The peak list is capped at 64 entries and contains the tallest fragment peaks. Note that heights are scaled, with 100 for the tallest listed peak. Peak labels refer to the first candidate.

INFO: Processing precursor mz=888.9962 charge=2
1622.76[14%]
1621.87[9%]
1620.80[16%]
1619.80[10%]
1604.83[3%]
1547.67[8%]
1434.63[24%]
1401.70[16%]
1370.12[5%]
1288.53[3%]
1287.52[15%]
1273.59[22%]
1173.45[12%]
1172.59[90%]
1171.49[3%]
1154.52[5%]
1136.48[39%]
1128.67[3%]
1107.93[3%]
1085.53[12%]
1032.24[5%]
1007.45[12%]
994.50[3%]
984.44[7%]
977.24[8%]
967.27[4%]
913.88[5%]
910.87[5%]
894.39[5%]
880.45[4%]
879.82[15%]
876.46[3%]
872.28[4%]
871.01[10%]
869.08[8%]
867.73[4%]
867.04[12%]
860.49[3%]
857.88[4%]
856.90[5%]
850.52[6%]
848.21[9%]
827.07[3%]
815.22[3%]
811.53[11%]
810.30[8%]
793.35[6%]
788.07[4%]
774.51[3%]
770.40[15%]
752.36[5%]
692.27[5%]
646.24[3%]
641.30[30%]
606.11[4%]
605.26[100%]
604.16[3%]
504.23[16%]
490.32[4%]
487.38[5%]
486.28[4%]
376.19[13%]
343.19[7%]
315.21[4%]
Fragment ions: 376.19 -> y1+, 504.23 -> y2+, 641.30 -> y3+, 770.40 -> y4+, 984.44 -> y6+, 1085.53 -> y7+, 1172.59 -> y8+, 1287.52 -> y9+, 1434.63 -> y10+, 343.19 -> b1+, 490.32 -> b2+, 605.26 -> b3+, 692.27 -> b4+, 793.35 -> b5+, 894.39 -> b6+, 1007.45 -> b7+, 1136.48 -> b8+, 1273.59 -> b9+, 1401.70 -> b10+, 486.28 -> y2-H2O+, 752.36 -> y4-H2O+, 1154.52 -> y8-H2O+, 876.46 -> b6-H2O+, 315.21 -> a1+, 879.82 -> precursor-H2O++, 606.11 -> b3+ 13C, 1173.45 -> y8+ 13C, 1288.53 -> y9+ 13C
Proposed peptide: [+229.1629]-LFDSTTLEHQK[+229.1629], probability 99%
Formula: C74[13C]8H131N17[15N]2O24
Share of listed intensity explained: 70%
Bond coverage: 10 of 10
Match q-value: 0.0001
Taxon: Homo sapiens

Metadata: The sample analysed here came from Homo sapiens. Enzyme used for proteolysis: trypsin. The spectra come from Orbitrap Fusion, and fragmentation was by CID. Fragment m/z values are accurate only to about 0.5.